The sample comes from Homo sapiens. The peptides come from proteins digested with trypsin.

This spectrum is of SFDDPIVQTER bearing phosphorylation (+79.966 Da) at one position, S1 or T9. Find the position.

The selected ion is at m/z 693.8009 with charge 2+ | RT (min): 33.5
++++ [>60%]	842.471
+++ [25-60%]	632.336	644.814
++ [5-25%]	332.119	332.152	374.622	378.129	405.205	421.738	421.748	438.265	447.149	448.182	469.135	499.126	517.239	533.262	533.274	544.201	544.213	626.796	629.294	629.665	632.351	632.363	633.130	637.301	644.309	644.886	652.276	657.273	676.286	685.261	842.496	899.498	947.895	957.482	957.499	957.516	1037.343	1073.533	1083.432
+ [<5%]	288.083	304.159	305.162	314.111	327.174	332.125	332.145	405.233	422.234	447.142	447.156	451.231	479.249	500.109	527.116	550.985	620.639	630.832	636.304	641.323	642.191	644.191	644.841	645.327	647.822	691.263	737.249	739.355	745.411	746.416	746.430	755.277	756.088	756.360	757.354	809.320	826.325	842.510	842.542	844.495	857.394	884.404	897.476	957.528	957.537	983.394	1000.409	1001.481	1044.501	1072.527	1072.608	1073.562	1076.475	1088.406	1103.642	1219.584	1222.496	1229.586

Localization to S1 is in line with y4+ at 533.262, y5+ at 632.336 and y7+ at 842.471; localization to T9 is not. So it is S1: S[Phospho]FDDPIVQTER.

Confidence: 0.99
Peak annotations: 304.159 -> y2+, 332.125 -> b3-H3PO4+, 378.129 -> int. FDD, 405.205 -> y3+, 421.738 -> y7++, 438.265 -> int. PIVQ, 447.149 -> b4-H3PO4+, 479.249 -> y8++, 527.116 -> b4-H2O+, 533.262 -> y4+, 544.201 -> b5-H3PO4+, 632.336 -> y5+, 642.191 -> b5+, 644.814 -> prec-H3PO4++, 657.273 -> b6-H3PO4+, 737.249 -> b6-H2O+, 745.411 -> y6+, 755.277 -> b6+, 756.360 -> b7-H3PO4+, 842.471 -> y7+, 884.404 -> b8-H3PO4+, 957.499 -> y8+, 1072.527 -> y9+, 1083.432 -> b9+, 1219.584 -> y10+